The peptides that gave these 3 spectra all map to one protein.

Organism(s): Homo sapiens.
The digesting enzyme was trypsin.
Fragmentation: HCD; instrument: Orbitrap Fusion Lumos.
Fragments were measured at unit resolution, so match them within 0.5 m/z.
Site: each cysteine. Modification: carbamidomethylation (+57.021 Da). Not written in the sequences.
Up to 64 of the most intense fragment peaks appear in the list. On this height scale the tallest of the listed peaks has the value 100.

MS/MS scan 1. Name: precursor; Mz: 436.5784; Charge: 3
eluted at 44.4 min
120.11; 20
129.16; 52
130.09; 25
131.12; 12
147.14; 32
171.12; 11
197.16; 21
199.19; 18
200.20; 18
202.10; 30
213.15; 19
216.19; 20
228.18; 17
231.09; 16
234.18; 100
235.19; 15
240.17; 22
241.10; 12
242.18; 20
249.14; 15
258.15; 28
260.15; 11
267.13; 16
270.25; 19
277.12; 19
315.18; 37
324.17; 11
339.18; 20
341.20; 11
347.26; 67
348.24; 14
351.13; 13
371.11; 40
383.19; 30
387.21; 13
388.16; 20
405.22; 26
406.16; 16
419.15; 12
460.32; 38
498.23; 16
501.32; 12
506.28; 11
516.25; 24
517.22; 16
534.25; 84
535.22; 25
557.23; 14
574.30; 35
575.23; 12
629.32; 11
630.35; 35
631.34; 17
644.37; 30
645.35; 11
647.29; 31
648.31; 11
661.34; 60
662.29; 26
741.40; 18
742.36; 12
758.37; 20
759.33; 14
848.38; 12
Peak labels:
120.11 Imm-F
129.16 y1-H2O
147.14 y1
234.18 y2
240.17 b2-H2O
258.15 b2
315.18 b5-H2O++
324.17 b5++
347.26 y3
387.21 b3-H2O
388.16 b3-NH3 or y7++
405.22 b3
460.32 y4
506.28 a4
516.25 b4-H2O
534.25 b4
535.22 b4 isotope
574.30 y5
575.23 y5 isotope
629.32 b5-H2O
647.29 b5
648.31 b5 isotope
661.34 y6
662.29 y6 isotope
848.38 b7
Best candidate: KEFEISNLISK - confident

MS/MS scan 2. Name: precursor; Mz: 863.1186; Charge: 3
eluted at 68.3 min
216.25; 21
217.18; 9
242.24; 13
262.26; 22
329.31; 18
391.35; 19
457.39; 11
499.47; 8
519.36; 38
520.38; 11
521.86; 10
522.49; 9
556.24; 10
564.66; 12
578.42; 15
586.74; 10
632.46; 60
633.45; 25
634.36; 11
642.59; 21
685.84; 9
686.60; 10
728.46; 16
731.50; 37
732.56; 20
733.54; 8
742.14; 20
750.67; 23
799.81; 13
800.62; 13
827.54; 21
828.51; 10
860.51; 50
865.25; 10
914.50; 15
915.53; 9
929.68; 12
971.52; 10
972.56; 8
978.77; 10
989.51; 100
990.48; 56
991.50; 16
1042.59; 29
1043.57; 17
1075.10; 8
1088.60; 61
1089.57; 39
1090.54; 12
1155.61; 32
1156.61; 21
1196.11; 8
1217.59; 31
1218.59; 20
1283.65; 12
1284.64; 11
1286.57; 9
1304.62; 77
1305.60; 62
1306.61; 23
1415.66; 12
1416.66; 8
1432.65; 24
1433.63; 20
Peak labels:
262.26 y2
391.35 y3
499.47 b4
519.36 y4
520.38 y4 isotope
521.86 b9++
578.42 b10++
632.46 y5
633.45 y5 isotope
642.59 b11++
685.84 b12++
728.46 b6
731.50 y6
732.56 y6 isotope
750.67 b13++
827.54 b7
828.51 b7 isotope
860.51 y7
914.50 b8
915.53 b8 isotope
971.52 y8-H2O
978.77 b17++
989.51 y8
990.48 y8 isotope
1042.59 b9
1043.57 b9 isotope
1088.60 y9
1089.57 y9 isotope
1155.61 b10
1156.61 b10 isotope
1217.59 y10
1218.59 y10 isotope
1283.65 b11
1284.64 b11 isotope
1304.62 y11
1305.60 y11 isotope
1432.65 y12
1433.63 y12 isotope
Best candidate: KKLENDVSQLQSEVEEVIQESR - fairly confident

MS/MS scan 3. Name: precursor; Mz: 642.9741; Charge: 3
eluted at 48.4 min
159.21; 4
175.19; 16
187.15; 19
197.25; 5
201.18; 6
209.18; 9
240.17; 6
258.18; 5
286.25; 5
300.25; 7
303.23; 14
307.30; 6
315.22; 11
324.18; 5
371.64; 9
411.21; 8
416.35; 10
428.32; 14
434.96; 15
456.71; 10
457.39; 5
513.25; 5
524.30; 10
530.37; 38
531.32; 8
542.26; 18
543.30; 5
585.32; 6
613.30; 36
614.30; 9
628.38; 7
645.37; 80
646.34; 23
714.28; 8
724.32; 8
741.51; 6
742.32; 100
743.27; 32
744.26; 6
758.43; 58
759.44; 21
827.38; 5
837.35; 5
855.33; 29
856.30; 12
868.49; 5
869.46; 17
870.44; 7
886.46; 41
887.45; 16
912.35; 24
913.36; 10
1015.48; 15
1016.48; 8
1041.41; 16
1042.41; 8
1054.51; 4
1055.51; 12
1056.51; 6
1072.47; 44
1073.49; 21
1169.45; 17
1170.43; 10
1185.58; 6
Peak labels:
175.19 y1
209.18 b2
286.25 y2-NH3
303.23 y2
307.30 b6++
324.18 b3
371.64 b7++
411.21 b4
416.35 y3
428.32 b8++
456.71 b9++
513.25 y4-NH3
524.30 b5-H2O
530.37 y4
531.32 y4 isotope
542.26 b5
543.30 b5 isotope
613.30 b6
614.30 b6 isotope
628.38 y5-NH3
645.37 y5
646.34 y5 isotope
714.28 a7
724.32 b7-H2O
742.32 b7
743.27 b7 isotope
758.43 y6
759.44 y6 isotope
837.35 b8-H2O
855.33 b8
856.30 b8 isotope
869.46 y7-NH3
870.44 y7-NH3 isotope
886.46 y7
887.45 y7 isotope
912.35 b9
913.36 b9 isotope
1015.48 y8
1016.48 y8 isotope
1041.41 b10
1042.41 b10 isotope
1054.51 y9-H2O
1055.51 y9-NH3
1056.51 y9-NH3 isotope
1072.47 y9
1073.49 y9 isotope
1169.45 b11
1170.43 b11 isotope
1185.58 y10
Best candidate: HADSMAELGEQIDNLQR - confident

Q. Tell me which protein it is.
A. Myosin-8 (MYH8, P13535).